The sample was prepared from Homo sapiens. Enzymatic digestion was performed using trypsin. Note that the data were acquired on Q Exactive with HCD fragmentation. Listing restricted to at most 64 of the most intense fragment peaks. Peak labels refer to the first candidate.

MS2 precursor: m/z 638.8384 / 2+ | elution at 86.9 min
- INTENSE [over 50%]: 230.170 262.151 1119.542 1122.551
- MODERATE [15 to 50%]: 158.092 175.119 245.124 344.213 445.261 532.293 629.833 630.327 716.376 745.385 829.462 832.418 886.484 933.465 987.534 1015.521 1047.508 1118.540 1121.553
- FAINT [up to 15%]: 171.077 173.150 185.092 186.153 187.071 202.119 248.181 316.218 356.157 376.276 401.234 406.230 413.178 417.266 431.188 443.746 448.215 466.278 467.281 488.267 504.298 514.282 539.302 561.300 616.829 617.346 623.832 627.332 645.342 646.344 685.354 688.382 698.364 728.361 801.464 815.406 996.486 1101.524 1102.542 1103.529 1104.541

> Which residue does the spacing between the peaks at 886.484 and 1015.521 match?
The gap is 129.037, which matches glutamate (E), residue mass 129.043.

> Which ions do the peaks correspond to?
175.119 is y1, 262.151 is y2, 448.215 is y4, 561.300 is y5, 745.385 is y7, 832.418 is y8, 933.465 is y9, 344.213 is b1, 445.261 is b2, 532.293 is b3, 716.376 is b5, 829.462 is b6, 886.484 is b7, 1015.521 is b8, 158.092 is y1-NH3, 245.124 is y2-NH3, 431.188 is y4-NH3, 728.361 is y7-NH3, 514.282 is b3-H2O, 698.364 is b5-H2O, 316.218 is a1, 417.266 is a2, 504.298 is a3, 688.382 is a5, 801.464 is a6, 987.534 is a8, 629.833 is p-H2O²⁺, 630.327 is p-NH3²⁺, 185.092 is internal SP, 187.071 is internal GE, 230.170 is whole tag

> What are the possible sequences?
(tmt)-NTSPSLGESR
P(correct): 0.99
Other candidates: n/a

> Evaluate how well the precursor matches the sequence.
We calculate m/z 638.8384, so the error is 0.0 ppm.

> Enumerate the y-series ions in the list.
y1, y2, y4, y5, y7, y8 and y9.

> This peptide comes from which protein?
Three-prime repair exonuclease 1 (TREX1, Q9NSU2), residues 259 to 268.